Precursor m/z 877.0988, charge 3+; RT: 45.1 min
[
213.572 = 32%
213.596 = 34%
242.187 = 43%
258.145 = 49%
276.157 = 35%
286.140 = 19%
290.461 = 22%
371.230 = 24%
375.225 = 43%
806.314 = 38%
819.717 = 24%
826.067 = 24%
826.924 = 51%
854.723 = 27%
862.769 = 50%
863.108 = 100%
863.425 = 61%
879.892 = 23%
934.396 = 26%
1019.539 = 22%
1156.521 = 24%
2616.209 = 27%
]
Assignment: LKEC[+57.0215]C[+57.0215]DKPLLEK[+42.0106]SHC[+57.0215]IAEVEK isolated at M+1
Probability: 65%
Not ruled out: LKEC[+57.0215]C[+57.0215]DK[+42.0106]PLLEKSHC[+57.0215]IAEVEK isolated at M+1 (prob. 20%)
Positional isomers that this scan does not fully resolve.
Protein: Albumin (ALB, P02769)
Position in protein: 298-318
Protein's organism: Bos taurus
Peak annotations for the first candidate: b_2 at 242.187, y_2-H2O at 258.145, y_2 at 276.157, b_3 at 371.230, y_3 at 375.225, b_6 at 806.314

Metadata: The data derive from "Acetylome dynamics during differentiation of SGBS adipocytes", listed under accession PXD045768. Taxon: Homo sapiens. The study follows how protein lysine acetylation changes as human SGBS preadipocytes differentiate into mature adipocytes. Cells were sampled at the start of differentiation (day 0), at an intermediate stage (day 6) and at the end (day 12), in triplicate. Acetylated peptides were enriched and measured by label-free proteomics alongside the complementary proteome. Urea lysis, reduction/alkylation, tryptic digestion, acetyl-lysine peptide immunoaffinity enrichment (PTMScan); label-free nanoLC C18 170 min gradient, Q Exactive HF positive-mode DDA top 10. Sample details: strain: SGBS; material: differentiating adipocytes (cells); treatment: adipogenic differentiation; extract: acetyl-lysine immunoaffinity enriched peptides. Proteins were proteolysed with trypsin. MS used: Q Exactive HF.